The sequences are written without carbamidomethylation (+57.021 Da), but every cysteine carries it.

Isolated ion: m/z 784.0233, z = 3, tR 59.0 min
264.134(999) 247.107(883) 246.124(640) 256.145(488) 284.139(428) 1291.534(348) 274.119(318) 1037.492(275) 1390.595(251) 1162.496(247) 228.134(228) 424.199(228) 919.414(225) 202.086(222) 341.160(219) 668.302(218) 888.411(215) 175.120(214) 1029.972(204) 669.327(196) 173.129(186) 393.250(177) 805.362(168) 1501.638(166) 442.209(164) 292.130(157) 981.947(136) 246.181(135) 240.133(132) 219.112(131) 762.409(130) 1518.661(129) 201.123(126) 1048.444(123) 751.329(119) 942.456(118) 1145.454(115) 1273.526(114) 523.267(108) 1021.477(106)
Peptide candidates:
1) QYPWGTVQVENENHCDFVK [0.99]
Modified residues: only the fixed ones
Formula: C104H148N28O33S
Theoretical neutral mass: 2349.0484 Da
Bonds covered: 12 of 18
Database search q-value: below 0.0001
Protein: Septin (DPMN_159526, A0A9D4IMX2)
Taxon: Dreissena polymorpha
Measured neutral mass: 2349.048 Da
Marked peaks:
173.129	internal-TV-CO
201.123	internal-TV
228.134	internal-VQ
246.181	y2
256.145	internal-PW-CO
264.134	a2
274.119	b2-H2O
284.139	internal-PW
292.130	b2
341.160	internal-PWG
393.250	y3
442.209	internal-PWGT
668.302	y5
751.329	y12-NH3++
805.362	y6
888.411	y15++
919.414	y7
942.456	b8-H2O
1021.477	y17-NH3++
1029.972	y17++
1048.444	y8
1145.454	y9-NH3
1162.496	y9
1273.526	y10-H2O
1291.534	y10
1390.595	y11
1501.638	y12-NH3
1518.661	y12

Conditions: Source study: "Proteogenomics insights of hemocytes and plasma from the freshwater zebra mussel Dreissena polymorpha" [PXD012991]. The material is from Dreissena polymorpha. Proteogenomic study of zebra mussel hemolymph combining RNA-seq-derived protein databases with shotgun proteomics to discover immune proteins in hemocytes and plasma. Four hemolymph-derived protein samples were analysed. Peptides were produced with trypsin as the protease. The experiment used Q Exactive as its mass spectrometer.